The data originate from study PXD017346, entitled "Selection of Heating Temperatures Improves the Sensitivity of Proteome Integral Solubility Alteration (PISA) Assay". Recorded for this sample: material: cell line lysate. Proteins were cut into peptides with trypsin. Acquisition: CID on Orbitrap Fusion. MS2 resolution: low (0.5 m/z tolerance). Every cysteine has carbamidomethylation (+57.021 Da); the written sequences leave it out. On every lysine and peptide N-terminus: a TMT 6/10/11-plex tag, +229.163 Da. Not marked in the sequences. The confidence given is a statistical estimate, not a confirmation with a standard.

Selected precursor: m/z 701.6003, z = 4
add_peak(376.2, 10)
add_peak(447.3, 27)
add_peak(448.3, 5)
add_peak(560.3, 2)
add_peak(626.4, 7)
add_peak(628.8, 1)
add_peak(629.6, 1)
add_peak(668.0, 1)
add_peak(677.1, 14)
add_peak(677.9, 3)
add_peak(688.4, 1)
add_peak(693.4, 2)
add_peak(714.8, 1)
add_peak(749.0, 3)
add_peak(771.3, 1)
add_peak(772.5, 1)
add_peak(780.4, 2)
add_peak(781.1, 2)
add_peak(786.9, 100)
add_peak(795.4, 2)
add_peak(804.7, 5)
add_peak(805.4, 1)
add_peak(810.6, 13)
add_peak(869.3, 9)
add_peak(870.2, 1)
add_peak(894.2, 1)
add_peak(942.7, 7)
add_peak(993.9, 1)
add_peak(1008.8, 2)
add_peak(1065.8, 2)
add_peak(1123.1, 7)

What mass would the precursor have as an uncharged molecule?
2802.372 Da, where the mass equals 4 times (m/z − 1.00728).

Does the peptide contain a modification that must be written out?
Negative.

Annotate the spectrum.
376.2 → y1
447.3 → y2
448.3 → y2 iso1
626.4 → b8++
677.1 → b9++
804.7 → b12++
869.3 → b13++
942.7 → b14++
1065.8 → b16++

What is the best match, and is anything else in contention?
ERFDSNCITPGTEFMDNLAK
Posterior probability: 99%

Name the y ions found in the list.
y1 and y2.

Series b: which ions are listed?
b8, b9, b12, b13, b14 and b16.

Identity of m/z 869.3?
m/z 869.3 = b13++; the first 13 residues (ERFDSNCITPGTE), charge 2+.